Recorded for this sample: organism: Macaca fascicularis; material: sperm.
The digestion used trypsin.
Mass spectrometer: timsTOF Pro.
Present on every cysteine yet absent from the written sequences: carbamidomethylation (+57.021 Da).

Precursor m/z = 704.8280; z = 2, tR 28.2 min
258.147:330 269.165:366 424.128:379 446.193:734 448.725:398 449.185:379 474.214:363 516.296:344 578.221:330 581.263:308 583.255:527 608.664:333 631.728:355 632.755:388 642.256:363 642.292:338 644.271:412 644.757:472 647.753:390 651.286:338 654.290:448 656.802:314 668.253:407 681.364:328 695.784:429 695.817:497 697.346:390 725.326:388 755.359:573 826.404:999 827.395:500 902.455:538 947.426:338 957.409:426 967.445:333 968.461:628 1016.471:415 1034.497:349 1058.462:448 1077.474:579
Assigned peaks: 755.359 is y6, 826.404 is y7 +A, 1034.497 is y9 +AH, 446.193 is b4, 583.255 is b5 +H, 654.290 is b6 +A, 725.326 is b7 +A, 1016.471 is y9-H2O, 957.409 is b9-H2O, 1058.462 is b10-H2O, 695.817 is p-H2O(2+)
ID: PYNAHAASYTWK (moderate)
Precursor neutral mass: 1407.641 Da